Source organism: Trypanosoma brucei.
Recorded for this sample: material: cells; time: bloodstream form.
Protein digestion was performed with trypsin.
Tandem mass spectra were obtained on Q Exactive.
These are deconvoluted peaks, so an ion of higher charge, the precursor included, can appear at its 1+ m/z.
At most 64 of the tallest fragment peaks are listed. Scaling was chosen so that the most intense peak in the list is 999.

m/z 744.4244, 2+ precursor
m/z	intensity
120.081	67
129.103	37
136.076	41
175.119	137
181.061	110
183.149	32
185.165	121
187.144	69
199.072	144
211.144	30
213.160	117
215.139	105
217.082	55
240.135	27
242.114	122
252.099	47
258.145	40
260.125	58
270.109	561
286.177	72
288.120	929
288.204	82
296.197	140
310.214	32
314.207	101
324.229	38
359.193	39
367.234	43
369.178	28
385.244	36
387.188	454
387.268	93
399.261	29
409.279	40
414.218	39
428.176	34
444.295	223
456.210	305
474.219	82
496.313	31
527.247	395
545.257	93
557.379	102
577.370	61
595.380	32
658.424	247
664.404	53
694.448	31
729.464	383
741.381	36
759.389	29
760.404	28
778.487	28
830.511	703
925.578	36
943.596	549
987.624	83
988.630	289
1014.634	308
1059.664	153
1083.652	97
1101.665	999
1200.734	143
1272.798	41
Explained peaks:
y11+: 1101.665
b3+: 288.120
y8+: 830.511
b3-H2O+: 270.109
y9+: 943.596
b4+: 387.188
b6-H2O+: 527.247
y7+: 729.464
y10+: 1014.634
b5-H2O+: 456.210
y6+: 658.424
y4+: 444.295
b2-H2O+: 199.072
y12+: 1200.734
y1+: 175.119
VL-CO internal: 185.165
VL internal: 213.160
LT internal: 215.139
y5+: 557.379
y11-H2O+: 1083.652
y3+: 387.268
b6+: 545.257
y2+: 288.204
b5+: 474.219
ALT internal: 286.177
LT-CO internal: 187.144
a3+: 260.125
b2+: 217.082
SAV internal: 258.145
a4+: 359.193
y9-H2O+: 925.578
b8-H2O+: 741.381
b8+: 759.389
b4-H2O+: 369.178
SAV-H2O internal: 240.135
Hits:
- (ac)-SSAVSALTATIGVLR - 99%
Modified residues: acetylation on the N-terminus | Monoisotopic mass: 1486.8355 Da | Error: -0.8 ppm | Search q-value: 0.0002 | Source protein: PH domain-containing protein (Tb11.01.4480, Q382R7) | Residues: 2-16 | Organism: Trypanosoma brucei | Residues whose order the peaks leave open: S1-S2